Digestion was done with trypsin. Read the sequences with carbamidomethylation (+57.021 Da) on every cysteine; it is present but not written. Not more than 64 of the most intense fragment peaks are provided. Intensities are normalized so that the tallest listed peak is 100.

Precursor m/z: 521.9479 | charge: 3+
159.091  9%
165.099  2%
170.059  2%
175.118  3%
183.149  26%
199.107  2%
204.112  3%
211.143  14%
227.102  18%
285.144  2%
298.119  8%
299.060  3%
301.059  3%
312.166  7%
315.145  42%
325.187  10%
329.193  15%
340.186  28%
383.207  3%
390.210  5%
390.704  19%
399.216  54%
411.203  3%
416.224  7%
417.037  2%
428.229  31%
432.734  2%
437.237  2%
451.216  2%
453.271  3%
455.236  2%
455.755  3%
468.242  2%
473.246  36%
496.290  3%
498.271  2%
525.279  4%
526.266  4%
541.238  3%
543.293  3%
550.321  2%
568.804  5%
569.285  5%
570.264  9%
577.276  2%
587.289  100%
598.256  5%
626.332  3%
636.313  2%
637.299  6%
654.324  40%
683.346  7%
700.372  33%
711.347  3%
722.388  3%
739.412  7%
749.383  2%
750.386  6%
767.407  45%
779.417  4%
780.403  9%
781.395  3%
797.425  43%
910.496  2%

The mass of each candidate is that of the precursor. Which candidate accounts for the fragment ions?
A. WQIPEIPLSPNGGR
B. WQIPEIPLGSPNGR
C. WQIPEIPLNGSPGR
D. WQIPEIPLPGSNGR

Chosen: C (WQIPEIPLNGSPGR).

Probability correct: 99%
Marked peaks:
ion	m/z
imm. W	159.091
y3²⁺	165.099
y1	175.118
int(IP-CO)	183.149
int(PE-CO)	199.107
int(IP)	211.143
int(PE)	227.102
y6-H2O²⁺	285.144
b2-NH3	298.119
y3-NH3	312.166
b2	315.145
int(PLN)	325.187
y3	329.193
int(IPE)	340.186
y8-H2O²⁺	390.210
y8-NH3²⁺	390.704
y8²⁺	399.216
b3-NH3	411.203
y4	416.224
b3	428.229
int(PEIP)	437.237
int(IPEI)	453.271
y5-H2O	455.236
y9²⁺	455.755
int(QIPE)	468.242
y5	473.246
b4	525.279
int(PEIPL)	550.321
y11²⁺	568.804
y6-NH3	570.264
y6	587.289
a5	626.332
b5-H2O	636.313
b5-NH3	637.299
b5	654.324
y7-NH3	683.346
y7	700.372
a6	739.412
b6-NH3	750.386
b6	767.407
y8-H2O	779.417
y8-NH3	780.403
y8	797.425